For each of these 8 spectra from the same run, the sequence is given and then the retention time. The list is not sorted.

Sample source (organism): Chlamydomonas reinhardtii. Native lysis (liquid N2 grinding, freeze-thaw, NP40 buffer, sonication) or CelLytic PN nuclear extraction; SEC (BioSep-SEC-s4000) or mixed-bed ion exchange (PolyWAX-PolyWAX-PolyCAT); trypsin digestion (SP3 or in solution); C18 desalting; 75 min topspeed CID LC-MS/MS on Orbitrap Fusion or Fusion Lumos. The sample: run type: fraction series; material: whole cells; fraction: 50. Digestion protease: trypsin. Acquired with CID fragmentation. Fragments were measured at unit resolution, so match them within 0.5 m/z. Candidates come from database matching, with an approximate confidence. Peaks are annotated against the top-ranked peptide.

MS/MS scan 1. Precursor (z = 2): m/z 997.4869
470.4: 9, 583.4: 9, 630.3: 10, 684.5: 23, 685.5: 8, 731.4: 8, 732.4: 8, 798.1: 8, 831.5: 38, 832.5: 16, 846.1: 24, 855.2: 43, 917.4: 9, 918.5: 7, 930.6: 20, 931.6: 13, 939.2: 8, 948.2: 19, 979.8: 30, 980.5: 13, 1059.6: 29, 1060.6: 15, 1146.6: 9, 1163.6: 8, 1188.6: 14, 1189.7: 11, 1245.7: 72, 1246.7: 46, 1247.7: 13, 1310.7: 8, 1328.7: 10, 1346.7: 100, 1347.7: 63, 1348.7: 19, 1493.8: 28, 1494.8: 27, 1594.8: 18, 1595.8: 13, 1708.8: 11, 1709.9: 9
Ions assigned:
- 470.4: y4
- 583.4: y5
- 630.3: b5-H2O
- 684.5: y6
- 685.5: y6 isotope
- 731.4: b6-H2O
- 798.1: y14^2+
- 831.5: y7
- 832.5: y7 isotope
- 846.1: y15-H2O^2+
- 855.2: y15^2+
- 917.4: b8-H2O
- 930.6: y8
- 931.6: y8 isotope
- 939.2: y16-H2O^2+
- 948.2: y16^2+
- 1059.6: y9
- 1060.6: y9 isotope
- 1146.6: b10-NH3
- 1163.6: b10
- 1188.6: y10
- 1189.7: y10 isotope
- 1245.7: y11
- 1246.7: y11 isotope
- 1310.7: b11
- 1328.7: y12-H2O
- 1346.7: y12
- 1347.7: y12 isotope
- 1493.8: y13
- 1494.8: y13 isotope
- 1594.8: y14
- 1595.8: y14 isotope
- 1708.8: y15
- 1709.9: y15 isotope
Best hit: VWNTFTGEEVFTLEGHK
Assignment confidence: 99%
Also possible: none in contention
Recorded at 50.8 min

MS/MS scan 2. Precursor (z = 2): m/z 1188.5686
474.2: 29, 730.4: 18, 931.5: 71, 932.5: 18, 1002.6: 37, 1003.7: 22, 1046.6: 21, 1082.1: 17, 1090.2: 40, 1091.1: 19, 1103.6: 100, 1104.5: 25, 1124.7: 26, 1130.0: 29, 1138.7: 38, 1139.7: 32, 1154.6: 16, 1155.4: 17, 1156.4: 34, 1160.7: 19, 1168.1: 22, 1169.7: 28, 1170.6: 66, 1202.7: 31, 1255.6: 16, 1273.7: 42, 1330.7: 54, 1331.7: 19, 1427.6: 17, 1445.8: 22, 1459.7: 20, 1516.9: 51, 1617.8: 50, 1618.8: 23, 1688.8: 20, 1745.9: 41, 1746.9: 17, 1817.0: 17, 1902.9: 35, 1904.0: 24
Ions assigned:
- 474.2: y4
- 730.4: y7
- 931.5: y10
- 932.5: y10 isotope
- 1002.6: y11
- 1003.7: y11 isotope
- 1046.6: b13 or y24^2+
- 1082.1: y25^2+
- 1103.6: y12 or b14
- 1202.7: y13
- 1255.6: b16-H2O
- 1273.7: y14
- 1330.7: y15
- 1331.7: y15 isotope
- 1427.6: b18-H2O
- 1445.8: b18
- 1459.7: y16
- 1516.9: y17
- 1617.8: y18
- 1618.8: y18 isotope
- 1688.8: y19
- 1745.9: y20
- 1746.9: y20 isotope
- 1817.0: y21
- 1902.9: b24
- 1904.0: y22
Best hit: GGVASTSAGATGEGAVTAGGSGQAPTTR
Assignment confidence: 99%
Also possible: none in contention
Recorded at 26.6 min

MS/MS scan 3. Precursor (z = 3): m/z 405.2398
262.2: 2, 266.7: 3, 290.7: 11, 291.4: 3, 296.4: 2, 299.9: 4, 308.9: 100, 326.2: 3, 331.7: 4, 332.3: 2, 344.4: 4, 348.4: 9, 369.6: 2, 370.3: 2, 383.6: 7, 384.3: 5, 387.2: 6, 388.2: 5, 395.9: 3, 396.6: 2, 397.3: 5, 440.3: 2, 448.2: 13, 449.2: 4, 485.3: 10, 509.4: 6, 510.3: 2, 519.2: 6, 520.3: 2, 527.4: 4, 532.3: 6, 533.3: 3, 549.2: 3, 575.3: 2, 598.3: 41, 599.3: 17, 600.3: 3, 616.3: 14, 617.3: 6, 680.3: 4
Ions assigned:
- 290.7: b6-H2O^2+
- 308.9: y5^2+
- 348.4: b7^2+
- 440.3: b4
- 448.2: y3
- 449.2: y3 isotope
- 509.4: b5-H2O
- 519.2: y4
- 527.4: b5
- 598.3: b6
- 599.3: b6 isotope
- 616.3: y5
- 617.3: y5 isotope
Best hit: KVLVSAPAWSR
Assignment confidence: 99%
Also possible: none in contention
Recorded at 31.0 min

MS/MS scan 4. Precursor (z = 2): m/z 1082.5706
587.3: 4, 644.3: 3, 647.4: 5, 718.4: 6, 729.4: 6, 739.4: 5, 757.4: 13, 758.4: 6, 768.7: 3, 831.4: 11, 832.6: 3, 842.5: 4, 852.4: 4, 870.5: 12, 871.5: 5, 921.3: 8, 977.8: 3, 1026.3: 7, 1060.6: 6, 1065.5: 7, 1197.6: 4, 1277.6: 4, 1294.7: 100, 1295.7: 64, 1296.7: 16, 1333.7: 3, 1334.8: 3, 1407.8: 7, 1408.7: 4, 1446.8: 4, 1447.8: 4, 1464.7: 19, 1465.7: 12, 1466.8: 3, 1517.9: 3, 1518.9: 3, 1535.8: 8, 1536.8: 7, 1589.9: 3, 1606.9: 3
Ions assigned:
- 647.4: y5
- 718.4: y6
- 729.4: a8
- 739.4: b8-H2O
- 757.4: b8
- 758.4: b8 isotope
- 831.4: y7
- 832.6: y7 isotope
- 842.5: a9
- 852.4: b9-H2O
- 870.5: b9
- 871.5: b9 isotope
- 977.8: y18^2+
- 1060.6: y9
- 1197.6: y10
- 1277.6: y11-NH3
- 1294.7: y11
- 1295.7: y11 isotope
- 1333.7: b13
- 1334.8: b13 isotope
- 1407.8: y12
- 1408.7: y12 isotope
- 1464.7: y13
- 1465.7: y13 isotope
- 1535.8: y14
- 1536.8: y14 isotope
- 1589.9: y15-NH3
- 1606.9: y15
Best hit: IPLFSAAGLPHNDIAAQIC[Carbamidomethyl]R
Assignment confidence: 99%
Also possible: none in contention
Recorded at 50.8 min

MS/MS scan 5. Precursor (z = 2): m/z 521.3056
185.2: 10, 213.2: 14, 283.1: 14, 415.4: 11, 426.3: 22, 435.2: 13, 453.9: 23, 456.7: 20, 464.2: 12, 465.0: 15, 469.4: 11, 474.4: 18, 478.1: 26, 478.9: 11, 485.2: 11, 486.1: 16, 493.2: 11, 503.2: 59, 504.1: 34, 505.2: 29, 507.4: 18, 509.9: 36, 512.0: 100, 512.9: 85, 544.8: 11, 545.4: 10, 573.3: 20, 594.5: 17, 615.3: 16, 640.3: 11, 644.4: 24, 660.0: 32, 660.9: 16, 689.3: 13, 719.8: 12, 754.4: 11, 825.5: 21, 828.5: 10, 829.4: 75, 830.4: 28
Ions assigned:
- 185.2: a2
- 213.2: b2
- 415.4: y8^2+
- 465.0: y9^2+
- 469.4: b5
- 474.4: y4
- 512.0: parent-H2O^2+
- 573.3: y5
- 644.4: y6
- 754.4: b8
- 829.4: y8
- 830.4: y8 isotope
Best hit: LVGQAVDALR
Assignment confidence: 99%
Also possible: none in contention
Recorded at 33.3 min

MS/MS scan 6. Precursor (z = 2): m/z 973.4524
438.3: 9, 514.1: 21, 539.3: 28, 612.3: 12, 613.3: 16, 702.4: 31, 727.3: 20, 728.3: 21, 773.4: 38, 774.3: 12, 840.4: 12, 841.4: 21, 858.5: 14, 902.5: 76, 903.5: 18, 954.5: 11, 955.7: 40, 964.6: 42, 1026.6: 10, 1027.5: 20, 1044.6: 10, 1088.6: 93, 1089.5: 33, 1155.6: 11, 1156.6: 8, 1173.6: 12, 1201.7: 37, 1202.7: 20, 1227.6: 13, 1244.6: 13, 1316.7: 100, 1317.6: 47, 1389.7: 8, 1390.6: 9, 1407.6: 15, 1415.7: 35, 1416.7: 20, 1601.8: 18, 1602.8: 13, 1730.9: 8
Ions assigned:
- 438.3: y3
- 514.1: b4-NH3
- 539.3: y4
- 612.3: b5-H2O
- 613.3: b5-NH3
- 702.4: y5
- 727.3: b6-H2O
- 728.3: b6-NH3
- 773.4: y6
- 774.3: y6 isotope
- 840.4: b7-H2O
- 841.4: b7-NH3
- 858.5: b7
- 902.5: y7
- 903.5: y7 isotope
- 964.6: parent-H2O^2+
- 1026.6: b8-H2O
- 1027.5: b8-NH3
- 1044.6: b8
- 1088.6: y8
- 1089.5: y8 isotope
- 1155.6: b9-H2O
- 1156.6: b9-H2O isotope
- 1173.6: b9
- 1201.7: y9
- 1202.7: y9 isotope
- 1227.6: b10-NH3
- 1244.6: b10
- 1316.7: y10
- 1317.6: y10 isotope
- 1389.7: b11-H2O
- 1390.6: b11-NH3
- 1407.6: b11
- 1415.7: y11
- 1416.7: y11 isotope
- 1601.8: y12
- 1602.8: y12 isotope
- 1730.9: y13
Best hit: QSEWVDLWEAYTYQK
Assignment confidence: 99%
Also possible: none in contention
Recorded at 57.8 min

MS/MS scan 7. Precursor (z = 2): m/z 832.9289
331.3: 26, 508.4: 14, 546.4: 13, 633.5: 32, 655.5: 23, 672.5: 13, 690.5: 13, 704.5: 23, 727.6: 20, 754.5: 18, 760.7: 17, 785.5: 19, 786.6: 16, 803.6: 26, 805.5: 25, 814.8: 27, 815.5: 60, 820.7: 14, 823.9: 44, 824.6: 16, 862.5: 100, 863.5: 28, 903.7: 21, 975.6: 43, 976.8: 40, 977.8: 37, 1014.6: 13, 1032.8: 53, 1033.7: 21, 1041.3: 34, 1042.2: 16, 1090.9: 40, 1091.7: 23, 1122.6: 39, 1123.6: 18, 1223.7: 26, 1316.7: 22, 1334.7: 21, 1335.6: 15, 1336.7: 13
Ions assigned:
- 331.3: y3
- 546.4: y5
- 633.5: y6
- 672.5: b6-H2O
- 690.5: b6
- 704.5: y7
- 785.5: b7-H2O
- 803.6: b7
- 805.5: y8
- 823.9: parent-H2O^2+
- 862.5: y9
- 863.5: y9 isotope
- 975.6: y10
- 1014.6: b10-H2O
- 1032.8: b10
- 1033.7: b10 isotope
- 1122.6: y11
- 1123.6: y11 isotope
- 1223.7: y12
- 1316.7: b13-H2O
- 1334.7: b13
- 1335.6: b13 isotope
Best hit: QAELTFLGTASSQPSK
Assignment confidence: 99%
Also possible: none in contention
Recorded at 43.5 min

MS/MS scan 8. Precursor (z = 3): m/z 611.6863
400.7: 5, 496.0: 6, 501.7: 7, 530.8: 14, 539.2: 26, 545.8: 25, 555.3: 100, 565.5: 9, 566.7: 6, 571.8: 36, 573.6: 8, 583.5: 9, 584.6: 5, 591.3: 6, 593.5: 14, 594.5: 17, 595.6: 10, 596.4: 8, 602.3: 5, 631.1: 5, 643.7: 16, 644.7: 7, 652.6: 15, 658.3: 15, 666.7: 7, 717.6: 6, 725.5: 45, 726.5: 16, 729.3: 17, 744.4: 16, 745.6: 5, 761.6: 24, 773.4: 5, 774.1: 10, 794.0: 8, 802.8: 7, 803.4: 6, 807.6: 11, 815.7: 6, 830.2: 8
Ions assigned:
- 496.0: b10^2+
- 555.3: y10^2+
- 565.5: b5-H2O
- 583.5: b5
- 643.7: y5
- 644.7: y5 isotope
- 652.6: b13^2+
- 725.5: b7
- 726.5: b7 isotope
- 830.2: b16^2+
Best hit: KLEDPAAPPAVTLELLR
Assignment confidence: 99%
Also possible: none in contention
Recorded at 50.1 min